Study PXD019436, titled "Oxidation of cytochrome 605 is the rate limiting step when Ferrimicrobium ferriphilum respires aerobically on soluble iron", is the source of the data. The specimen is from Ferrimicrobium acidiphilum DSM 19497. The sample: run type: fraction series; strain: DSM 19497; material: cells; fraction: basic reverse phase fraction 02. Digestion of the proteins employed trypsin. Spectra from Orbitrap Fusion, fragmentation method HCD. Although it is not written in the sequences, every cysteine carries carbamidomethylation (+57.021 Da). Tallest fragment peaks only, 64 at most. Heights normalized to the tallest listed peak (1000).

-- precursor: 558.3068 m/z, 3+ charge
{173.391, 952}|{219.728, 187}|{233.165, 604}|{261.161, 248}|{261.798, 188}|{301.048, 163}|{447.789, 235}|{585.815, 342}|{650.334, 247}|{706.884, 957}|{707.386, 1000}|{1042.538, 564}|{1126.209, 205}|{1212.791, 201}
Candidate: FLIEKPFGHDLASAK
ID confidence: probable, 90%
Modifications: none; Chemical formula: C79H121N19O21; Mass error: +0.1 ppm; Protein match: Glucose-6-phosphate 1-dehydrogenase (zwf2, A0A0D8FTF9); Position in protein: 145-159; Organism: Ferrimicrobium acidiphilum; Peptide ends: one end was not made by the enzyme
What each peak is: 1042.538 y10, 585.815 y11++ +K, 706.884 y13++ +IE, 261.161 b2 +FL, 233.165 a2, 707.386 y13++ iso1